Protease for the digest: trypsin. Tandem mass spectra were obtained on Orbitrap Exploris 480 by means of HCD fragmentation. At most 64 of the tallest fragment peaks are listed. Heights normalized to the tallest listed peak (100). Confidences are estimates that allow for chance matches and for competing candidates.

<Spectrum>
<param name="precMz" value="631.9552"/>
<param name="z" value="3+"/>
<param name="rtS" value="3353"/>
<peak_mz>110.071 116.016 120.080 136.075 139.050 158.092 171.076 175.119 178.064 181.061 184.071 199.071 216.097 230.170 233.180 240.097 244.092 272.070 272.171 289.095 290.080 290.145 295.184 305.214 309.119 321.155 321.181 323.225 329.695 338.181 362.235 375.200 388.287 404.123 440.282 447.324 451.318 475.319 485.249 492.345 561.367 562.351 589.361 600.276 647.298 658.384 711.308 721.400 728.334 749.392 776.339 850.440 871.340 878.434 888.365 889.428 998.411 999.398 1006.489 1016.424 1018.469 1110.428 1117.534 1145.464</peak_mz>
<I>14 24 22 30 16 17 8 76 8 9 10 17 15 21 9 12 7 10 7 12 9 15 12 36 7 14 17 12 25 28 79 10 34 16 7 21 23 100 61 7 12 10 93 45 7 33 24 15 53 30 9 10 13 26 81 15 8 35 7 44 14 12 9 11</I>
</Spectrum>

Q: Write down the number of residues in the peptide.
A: Number of residues: 12.

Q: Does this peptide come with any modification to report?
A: Yes. To be listed: a TMTpro tag on the N-terminus, carbamidomethylation on C4 and carbamidomethylation on C7.

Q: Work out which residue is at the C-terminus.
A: The residue is arginine (R).

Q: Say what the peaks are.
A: 175.12 y1+, 338.18 y2+, 485.25 y3+, 600.28 y4+, 728.33 y5+, 888.37 y6+, 1016.42 y7+, 1145.46 y8+, 362.24 b1+, 475.32 b2+, 589.36 b3+, 749.39 b4+, 878.43 b5+, 1006.49 b6+, 158.09 y1-NH3+, 321.16 y2-NH3+, 711.31 y5-NH3+, 871.34 y6-NH3+, 998.41 y7-H2O+, 999.40 y7-NH3+, 447.32 a2+, 561.37 a3+, 721.40 a4+, 850.44 a5+, 216.10 int. QD-CO, 244.09 int. QD, 272.07 int. C[+57.0215]E-H2O, 289.10 int. QC[+57.0215], 290.08 int. C[+57.0215]E, 404.12 int. NC[+57.0215]E, 120.08 F immonium, 136.08 Y immonium, 305.21 cleaved tag

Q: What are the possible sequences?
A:
#1 [+304.2071]-GLNC[+57.0215]EQC[+57.0215]QDFYR (0.99)

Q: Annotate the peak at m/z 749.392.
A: At m/z 749.392 the ion is b4+, which denotes the first 4 residues (GLNC), charge 1+.

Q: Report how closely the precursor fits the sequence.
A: m/z (calc) = 631.9563; error = -1.7 ppm.

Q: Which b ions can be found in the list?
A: b1, b2, b3, b4, b5 and b6.